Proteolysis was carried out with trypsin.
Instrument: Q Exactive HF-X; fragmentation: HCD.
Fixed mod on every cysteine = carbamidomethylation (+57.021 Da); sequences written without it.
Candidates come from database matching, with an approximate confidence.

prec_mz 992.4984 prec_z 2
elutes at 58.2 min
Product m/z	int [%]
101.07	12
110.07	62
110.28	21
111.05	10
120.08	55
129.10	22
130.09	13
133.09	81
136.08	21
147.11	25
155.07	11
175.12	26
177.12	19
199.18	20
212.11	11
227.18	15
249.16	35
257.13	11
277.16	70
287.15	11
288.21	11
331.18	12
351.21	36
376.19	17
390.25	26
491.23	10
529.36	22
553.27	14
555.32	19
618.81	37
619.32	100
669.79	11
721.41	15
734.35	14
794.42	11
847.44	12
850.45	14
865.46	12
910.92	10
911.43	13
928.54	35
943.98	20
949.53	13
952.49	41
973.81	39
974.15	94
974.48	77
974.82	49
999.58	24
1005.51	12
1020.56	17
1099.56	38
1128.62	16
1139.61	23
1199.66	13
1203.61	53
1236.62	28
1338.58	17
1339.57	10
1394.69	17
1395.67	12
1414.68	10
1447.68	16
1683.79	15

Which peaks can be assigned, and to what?
147.11 = y1, 619.32 = y5, 734.35 = y6, 847.44 = y7, 1005.51 = y9, 1203.61 = y11, 1447.68 = y13, 277.16 = b2, 390.25 = b3, 129.10 = y1-H2O, 130.09 = y1-NH3, 376.19 = y3-NH3, 555.32 = y5-CH4SO, 1139.61 = y11-CH4SO, 249.16 = a2, 120.08 = immonium F, 136.08 = immonium Y

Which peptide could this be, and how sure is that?
YLLFDEPTSALDPEM(+15.99)VK
How sure: 0.99